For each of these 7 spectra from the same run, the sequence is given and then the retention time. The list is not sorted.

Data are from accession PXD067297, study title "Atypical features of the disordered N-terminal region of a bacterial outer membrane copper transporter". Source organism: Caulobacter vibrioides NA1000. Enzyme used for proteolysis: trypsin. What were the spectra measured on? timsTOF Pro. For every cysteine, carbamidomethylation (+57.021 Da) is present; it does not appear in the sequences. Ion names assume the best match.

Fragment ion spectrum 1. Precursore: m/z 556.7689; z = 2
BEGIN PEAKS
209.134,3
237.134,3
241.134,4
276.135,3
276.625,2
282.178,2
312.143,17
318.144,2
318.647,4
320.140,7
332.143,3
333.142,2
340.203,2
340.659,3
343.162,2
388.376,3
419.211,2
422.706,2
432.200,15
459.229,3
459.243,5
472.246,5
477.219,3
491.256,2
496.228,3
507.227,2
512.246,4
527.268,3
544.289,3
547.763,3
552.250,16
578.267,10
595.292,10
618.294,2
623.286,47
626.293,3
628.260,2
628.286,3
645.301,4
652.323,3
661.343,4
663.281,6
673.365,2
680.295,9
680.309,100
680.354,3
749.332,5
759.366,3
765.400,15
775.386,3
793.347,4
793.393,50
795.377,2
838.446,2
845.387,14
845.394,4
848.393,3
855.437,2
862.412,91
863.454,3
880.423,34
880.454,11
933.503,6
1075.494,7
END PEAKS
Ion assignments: y3+ = 320.140, b2+ = 237.134, b6+ = 552.250, b6++ = 276.625, b7+ = 623.286, b7++ = 312.143, b8+ = 680.309, b8++ = 340.659, b9+ = 793.393, b10+ = 880.423, b5-H2O+ = 477.219, b8-NH3+ = 663.281, b8-NH3++ = 332.143, b9-H2O+ = 775.386, b10-H2O+ = 862.412, b10-NH3++ = 432.200, a7+ = 595.292, a9+ = 765.400, parent-H2O++ = 547.763
Candidates, best first: {"HVGSNGAGLSVD": "99%"}
Elution time: 21.2 minutes

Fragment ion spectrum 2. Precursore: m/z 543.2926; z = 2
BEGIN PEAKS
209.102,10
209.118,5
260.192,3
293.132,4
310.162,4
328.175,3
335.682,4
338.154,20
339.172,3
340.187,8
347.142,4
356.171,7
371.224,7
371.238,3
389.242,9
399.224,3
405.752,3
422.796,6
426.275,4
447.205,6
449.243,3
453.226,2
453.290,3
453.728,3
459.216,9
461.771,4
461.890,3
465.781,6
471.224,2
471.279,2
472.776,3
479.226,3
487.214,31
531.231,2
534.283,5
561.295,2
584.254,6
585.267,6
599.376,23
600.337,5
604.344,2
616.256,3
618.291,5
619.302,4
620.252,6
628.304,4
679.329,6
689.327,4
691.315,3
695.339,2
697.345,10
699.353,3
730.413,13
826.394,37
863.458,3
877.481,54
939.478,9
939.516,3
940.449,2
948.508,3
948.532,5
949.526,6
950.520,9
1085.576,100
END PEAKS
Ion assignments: y2+ = 260.192, y3+ = 389.242, y5+ = 599.376, y6+ = 730.413, y7+ = 877.481, y8+ = 948.532, b2+ = 209.102, b3+ = 356.171, b4+ = 487.214, b5+ = 584.254, b6+ = 697.345, b7+ = 826.394, b8+ = 939.478, y3-H2O+ = 371.224, b6-H2O+ = 679.329, a3+ = 328.175, a4+ = 459.216, parent-H2O++ = 534.283, parent+ = 1085.576, PIE internal = 340.187, AFMP internal = 447.205, MPIE internal = 471.224
Candidates, best first: {"HAFMPIEIK": "99%"}
Elution time: 33.8 minutes

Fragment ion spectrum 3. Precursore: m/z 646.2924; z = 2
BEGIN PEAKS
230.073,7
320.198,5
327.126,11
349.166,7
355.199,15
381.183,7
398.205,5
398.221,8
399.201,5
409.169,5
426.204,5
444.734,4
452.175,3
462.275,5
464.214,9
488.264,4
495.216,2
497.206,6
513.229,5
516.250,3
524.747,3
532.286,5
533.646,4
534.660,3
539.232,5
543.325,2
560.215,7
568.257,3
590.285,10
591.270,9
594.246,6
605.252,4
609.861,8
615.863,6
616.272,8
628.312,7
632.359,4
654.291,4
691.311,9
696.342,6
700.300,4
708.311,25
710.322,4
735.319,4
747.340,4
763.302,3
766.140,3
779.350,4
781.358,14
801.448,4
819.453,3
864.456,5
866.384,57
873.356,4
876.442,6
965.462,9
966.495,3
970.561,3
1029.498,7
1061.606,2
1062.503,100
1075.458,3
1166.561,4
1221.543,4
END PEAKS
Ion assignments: y3+ = 349.166, y6+ = 708.311, y7+ = 779.350, y8+ = 866.384, y9+ = 965.462, y10+ = 1062.503, b2+ = 230.073, b3+ = 327.126, b4+ = 426.204, b5+ = 513.229, y5-NH3+ = 594.246, y7-H2O++ = 381.183, b4-NH3+ = 409.169, b5-H2O+ = 495.216
Candidates, best first: {"DNPVSAPDFSDK": "99%"}
Elution time: 25.2 minutes

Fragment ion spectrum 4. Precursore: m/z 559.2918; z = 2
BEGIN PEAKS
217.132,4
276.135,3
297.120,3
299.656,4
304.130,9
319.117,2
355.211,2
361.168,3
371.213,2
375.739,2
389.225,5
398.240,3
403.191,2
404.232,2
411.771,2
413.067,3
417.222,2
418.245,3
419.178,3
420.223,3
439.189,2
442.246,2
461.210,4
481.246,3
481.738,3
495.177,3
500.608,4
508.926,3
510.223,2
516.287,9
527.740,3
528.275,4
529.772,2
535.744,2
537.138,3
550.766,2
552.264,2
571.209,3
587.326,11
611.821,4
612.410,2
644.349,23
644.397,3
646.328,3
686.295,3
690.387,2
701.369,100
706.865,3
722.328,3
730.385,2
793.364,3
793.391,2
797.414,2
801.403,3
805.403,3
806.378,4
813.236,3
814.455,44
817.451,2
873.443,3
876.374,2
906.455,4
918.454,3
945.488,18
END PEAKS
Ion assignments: y5+ = 516.287, y6+ = 587.326, y7+ = 644.349, y8+ = 701.369, y9+ = 814.455, y10+ = 945.488, b3+ = 304.130, b4+ = 417.222, y4-NH3+ = 442.246, y9-NH3+ = 797.414, a3+ = 276.135, a4+ = 389.225
Candidates, best first: {"TAMLGGAGNVAR": "99%"}
Elution time: 23.2 minutes

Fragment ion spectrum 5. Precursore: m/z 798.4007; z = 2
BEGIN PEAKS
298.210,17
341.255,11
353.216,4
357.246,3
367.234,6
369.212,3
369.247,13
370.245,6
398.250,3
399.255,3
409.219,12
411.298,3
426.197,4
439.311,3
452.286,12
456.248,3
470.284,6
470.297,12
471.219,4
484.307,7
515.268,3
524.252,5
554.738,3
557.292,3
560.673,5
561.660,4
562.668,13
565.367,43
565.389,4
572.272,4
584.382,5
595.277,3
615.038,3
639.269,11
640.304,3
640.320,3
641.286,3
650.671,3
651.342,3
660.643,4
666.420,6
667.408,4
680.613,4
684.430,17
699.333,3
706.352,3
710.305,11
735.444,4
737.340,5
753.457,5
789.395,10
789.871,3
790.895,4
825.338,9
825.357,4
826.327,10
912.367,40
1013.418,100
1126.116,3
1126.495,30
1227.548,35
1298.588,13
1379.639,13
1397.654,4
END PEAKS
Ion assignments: y3+ = 409.219, y4+ = 524.252, y5+ = 639.269, y6+ = 710.305, y7+ = 825.338, y8+ = 912.367, y9+ = 1013.418, y10+ = 1126.495, y11+ = 1227.548, y12+ = 1298.588, y13+ = 1397.654, y13++ = 699.333, b3+ = 298.210, b4+ = 369.247, b5+ = 470.297, b7+ = 684.430, y12-NH3++ = 641.286, y13-H2O+ = 1379.639, b5-H2O+ = 452.286, b6-H2O+ = 565.367, b7-H2O+ = 666.420, b8-H2O+ = 753.457, a4+ = 341.255, parent-H2O++ = 789.395
Candidates, best first: {"VVVATITSDADDYAR": "99%"}
Elution time: 30.3 minutes

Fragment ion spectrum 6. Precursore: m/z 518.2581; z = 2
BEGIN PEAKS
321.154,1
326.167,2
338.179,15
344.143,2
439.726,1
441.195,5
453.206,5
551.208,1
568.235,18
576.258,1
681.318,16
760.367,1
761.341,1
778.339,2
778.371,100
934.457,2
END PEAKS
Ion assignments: y2+ = 338.179, y3+ = 453.206, y4+ = 568.235, y5+ = 681.318, y6+ = 778.371, y8+ = 934.457, y2-NH3+ = 321.154, y4-NH3+ = 551.208, y6-H2O+ = 760.367, y6-NH3+ = 761.341, PID internal = 326.167, IDD internal = 344.143, PIDD internal = 441.195
Candidates, best first: {"TGVPIDDYR": "99%"}
Elution time: 24.5 minutes

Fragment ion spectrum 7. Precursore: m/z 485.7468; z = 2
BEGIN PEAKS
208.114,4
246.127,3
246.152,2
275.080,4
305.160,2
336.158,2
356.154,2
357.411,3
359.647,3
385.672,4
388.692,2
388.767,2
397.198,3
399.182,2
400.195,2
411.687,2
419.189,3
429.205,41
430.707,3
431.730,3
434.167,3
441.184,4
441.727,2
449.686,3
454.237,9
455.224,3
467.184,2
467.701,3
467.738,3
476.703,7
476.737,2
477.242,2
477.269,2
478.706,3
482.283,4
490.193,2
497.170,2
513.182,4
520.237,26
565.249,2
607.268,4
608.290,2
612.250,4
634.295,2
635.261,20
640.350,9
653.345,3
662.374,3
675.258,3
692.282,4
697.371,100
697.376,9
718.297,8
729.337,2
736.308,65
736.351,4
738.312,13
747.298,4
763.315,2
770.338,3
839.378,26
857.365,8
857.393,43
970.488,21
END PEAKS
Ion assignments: y2+ = 246.152, y4+ = 482.283, y6+ = 640.350, y7+ = 697.376, y8+ = 857.393, y8++ = 429.205, y8-H2O+ = 839.378, a2+ = 246.127, parent-H2O++ = 476.737, parent-NH3++ = 477.242, parent+ = 970.488, CGG internal = 275.080
Candidates, best first: {"LCGGTHVAR": "98%"}
Elution time: 13.0 minutes